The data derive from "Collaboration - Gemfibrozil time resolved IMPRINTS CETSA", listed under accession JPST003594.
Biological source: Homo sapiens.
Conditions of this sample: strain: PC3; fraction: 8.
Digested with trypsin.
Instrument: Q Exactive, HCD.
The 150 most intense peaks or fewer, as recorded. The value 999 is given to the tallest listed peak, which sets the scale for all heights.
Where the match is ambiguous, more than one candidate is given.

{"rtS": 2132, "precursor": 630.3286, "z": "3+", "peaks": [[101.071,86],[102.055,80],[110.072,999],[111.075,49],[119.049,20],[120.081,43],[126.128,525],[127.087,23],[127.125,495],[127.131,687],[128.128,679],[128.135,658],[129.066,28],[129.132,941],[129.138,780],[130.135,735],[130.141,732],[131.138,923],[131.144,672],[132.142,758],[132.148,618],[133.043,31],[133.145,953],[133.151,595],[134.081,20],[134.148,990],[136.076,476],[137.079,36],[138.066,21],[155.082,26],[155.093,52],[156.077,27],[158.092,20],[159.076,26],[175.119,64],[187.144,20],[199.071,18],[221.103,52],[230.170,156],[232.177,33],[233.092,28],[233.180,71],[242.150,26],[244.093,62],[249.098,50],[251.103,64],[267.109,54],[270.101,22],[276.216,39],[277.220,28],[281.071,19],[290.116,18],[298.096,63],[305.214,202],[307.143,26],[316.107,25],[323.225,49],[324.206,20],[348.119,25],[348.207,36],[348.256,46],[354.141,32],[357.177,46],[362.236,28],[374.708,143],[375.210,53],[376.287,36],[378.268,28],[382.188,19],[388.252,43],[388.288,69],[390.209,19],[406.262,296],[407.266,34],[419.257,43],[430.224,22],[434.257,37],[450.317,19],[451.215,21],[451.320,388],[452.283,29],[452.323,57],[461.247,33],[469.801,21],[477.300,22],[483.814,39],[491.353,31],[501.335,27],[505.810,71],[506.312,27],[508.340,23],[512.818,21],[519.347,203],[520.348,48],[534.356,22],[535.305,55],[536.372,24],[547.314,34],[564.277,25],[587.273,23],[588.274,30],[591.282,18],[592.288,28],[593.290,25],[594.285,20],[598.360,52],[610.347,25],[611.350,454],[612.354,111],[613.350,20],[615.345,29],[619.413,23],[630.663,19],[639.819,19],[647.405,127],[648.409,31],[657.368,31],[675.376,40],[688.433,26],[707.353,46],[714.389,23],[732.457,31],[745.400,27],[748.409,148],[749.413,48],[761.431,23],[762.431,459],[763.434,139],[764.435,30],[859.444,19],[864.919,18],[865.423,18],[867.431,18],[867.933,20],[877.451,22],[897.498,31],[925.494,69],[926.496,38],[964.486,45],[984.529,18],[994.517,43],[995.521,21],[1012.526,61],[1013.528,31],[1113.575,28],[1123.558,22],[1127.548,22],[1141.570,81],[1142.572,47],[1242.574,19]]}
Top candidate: (tmtpro)-TLQDYSEHC(cam)K(tmtpro) (99%)
Mods: a TMTpro tag on the N-terminus, carbamidomethylation on C9 and a TMTpro tag on K10; Elemental formula: C69[13C]14H131N17[15N]4O26S; Cleavages seen: 9 of 9; Protein match: 26S proteasome non-ATPase regulatory subunit 14 (PSMD14, O00487); Location: 230-239
Interpreted peaks: 101.071 -> imm Q, 102.055 -> imm E, 110.072 -> imm H, 111.075 -> imm H isotope, 126.128 -> tag reporter, 127.125 -> tag reporter, 127.131 -> tag reporter, 128.128 -> tag reporter, 128.135 -> tag reporter, 129.132 -> tag reporter, 129.138 -> tag reporter, 130.135 -> tag reporter, 130.141 -> tag reporter, 131.138 -> tag reporter, 131.144 -> tag reporter, 132.142 -> tag reporter, 132.148 -> tag reporter, 133.043 -> imm C(cam), 133.145 -> tag reporter, 133.151 -> tag reporter, 134.148 -> tag reporter, 136.076 -> imm Y, 137.079 -> imm Y isotope, 233.092 -> internal YS-H2O, 242.150 -> internal LQ, 244.093 -> internal QD, 249.098 -> internal EH-H2O, 251.103 -> internal YS, 267.109 -> internal EH, 270.101 -> internal HC(cam)-CO, 298.096 -> internal HC(cam), 305.214 -> cleaved tag, 354.141 -> internal SEH, 357.177 -> internal LQD, 374.708 -> y3 2+, 375.210 -> y3 2+ isotope, 378.268 -> a1, 406.262 -> b1, 407.266 -> b1 isotope, 430.224 -> y4-H2O 2+, 451.320 -> y1, 452.323 -> y1 isotope, 491.353 -> a2, 501.335 -> b2-H2O, 519.347 -> b2, 520.348 -> b2 isotope, 564.277 -> y6 2+, 611.350 -> y2, 612.354 -> y2 isotope, 619.413 -> a3, 639.819 -> b8 2+, 647.405 -> b3, 648.409 -> b3 isotope, 745.400 -> b4-NH3, 748.409 -> y3, 749.413 -> y3 isotope, 762.431 -> b4, 763.434 -> b4 isotope, 764.435 -> b4 2nd isotope, 859.444 -> y4-H2O, 877.451 -> y4, 897.498 -> a5, 925.494 -> b5, 926.496 -> b5 isotope, 964.486 -> y5, 984.529 -> a6, 994.517 -> b6-H2O, 995.521 -> b6-H2O isotope, 1012.526 -> b6, 1013.528 -> b6 isotope, 1113.575 -> a7, 1123.558 -> b7-H2O, 1127.548 -> y6, 1141.570 -> b7, 1142.572 -> b7 isotope, 1242.574 -> y7